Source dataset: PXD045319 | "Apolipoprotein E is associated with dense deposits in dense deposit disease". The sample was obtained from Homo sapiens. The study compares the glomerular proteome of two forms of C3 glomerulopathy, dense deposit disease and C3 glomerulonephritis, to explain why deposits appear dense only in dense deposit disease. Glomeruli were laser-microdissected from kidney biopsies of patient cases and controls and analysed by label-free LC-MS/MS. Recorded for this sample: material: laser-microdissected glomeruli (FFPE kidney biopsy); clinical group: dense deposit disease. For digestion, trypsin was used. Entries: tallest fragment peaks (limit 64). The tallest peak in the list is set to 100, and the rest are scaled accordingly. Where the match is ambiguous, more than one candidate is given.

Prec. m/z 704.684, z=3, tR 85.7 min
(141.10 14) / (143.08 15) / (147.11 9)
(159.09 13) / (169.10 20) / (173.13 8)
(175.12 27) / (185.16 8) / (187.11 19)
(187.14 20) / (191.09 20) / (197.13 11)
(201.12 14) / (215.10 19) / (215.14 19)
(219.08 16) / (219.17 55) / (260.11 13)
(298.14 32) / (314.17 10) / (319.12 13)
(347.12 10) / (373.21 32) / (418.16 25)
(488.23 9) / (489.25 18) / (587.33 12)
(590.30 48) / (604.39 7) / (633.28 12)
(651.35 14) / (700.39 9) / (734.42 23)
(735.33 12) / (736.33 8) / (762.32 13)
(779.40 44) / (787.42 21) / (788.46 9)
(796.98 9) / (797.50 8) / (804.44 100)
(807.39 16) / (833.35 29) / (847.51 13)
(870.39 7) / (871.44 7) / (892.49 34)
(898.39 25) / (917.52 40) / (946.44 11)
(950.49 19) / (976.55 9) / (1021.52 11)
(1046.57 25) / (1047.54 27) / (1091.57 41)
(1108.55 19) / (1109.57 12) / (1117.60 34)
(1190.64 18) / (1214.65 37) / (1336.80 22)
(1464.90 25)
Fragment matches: 159.09 Imm-W, 175.12 y1, 298.14 internal PAE, 314.17 internal AEI, 319.12 a2, 347.12 b2, 418.16 b3, 489.25 y3, 590.30 y4, 735.33 b6, 787.42 y6-17, 804.44 y6, 898.39 b7, 917.52 y7, 1046.57 y8, 1117.60 y9, 1214.65 y10
Best hit: C[Carbamidomethyl]WALGFYPAEITLTWQR
Probability: 99%
Chemical formula: C100H142N24O25S | Theoretical neutral mass: 2111.0299 Da | Intensity explained: 38% | Precursor neutral mass: 2111.030 Da